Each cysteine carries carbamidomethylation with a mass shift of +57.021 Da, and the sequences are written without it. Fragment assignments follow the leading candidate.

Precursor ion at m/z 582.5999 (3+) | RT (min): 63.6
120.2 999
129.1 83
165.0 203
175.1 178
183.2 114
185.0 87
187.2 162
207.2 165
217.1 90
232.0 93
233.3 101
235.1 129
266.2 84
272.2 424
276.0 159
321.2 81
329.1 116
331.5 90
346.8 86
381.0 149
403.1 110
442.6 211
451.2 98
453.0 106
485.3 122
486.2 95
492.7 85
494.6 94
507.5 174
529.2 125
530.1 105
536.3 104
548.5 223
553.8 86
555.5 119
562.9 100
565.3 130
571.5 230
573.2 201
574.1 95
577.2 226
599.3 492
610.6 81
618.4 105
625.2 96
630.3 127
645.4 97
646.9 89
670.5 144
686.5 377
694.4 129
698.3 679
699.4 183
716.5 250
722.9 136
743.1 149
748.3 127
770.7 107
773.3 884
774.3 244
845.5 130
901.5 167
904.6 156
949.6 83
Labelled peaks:
120.2: immonium F
175.1: y1+
266.2: b2+
381.0: b3+
451.2: y7++
485.3: y3+
599.3: b5+
645.4: y4+
698.3: b6+
699.4: b6+ isotope
716.5: y5+
773.3: y6+
774.3: y6+ isotope
845.5: b7+
901.5: y7+
Candidates:
1. HQDFAVFQGACFYR (prob. 99%)
Elemental formula: C80H108N22O21S
Monoisotopic mass: 1744.7780 Da
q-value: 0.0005
Residues whose order the peaks leave open: H1-Q2, F4-A5, F12-Y13

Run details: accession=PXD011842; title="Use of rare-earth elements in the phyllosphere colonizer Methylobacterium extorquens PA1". Sample from Methylorubrum extorquens PA1. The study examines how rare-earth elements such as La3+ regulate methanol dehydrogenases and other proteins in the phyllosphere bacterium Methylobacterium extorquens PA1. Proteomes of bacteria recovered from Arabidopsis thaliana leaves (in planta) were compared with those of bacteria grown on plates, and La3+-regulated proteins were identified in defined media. Conditions of this sample: strain: PA1; material: bacterial cells; setting: in planta (Arabidopsis thaliana phyllosphere). The protease used was trypsin. Instrument and fragmentation method: Orbitrap Fusion, HCD. Fragment m/z values are accurate only to about 0.5.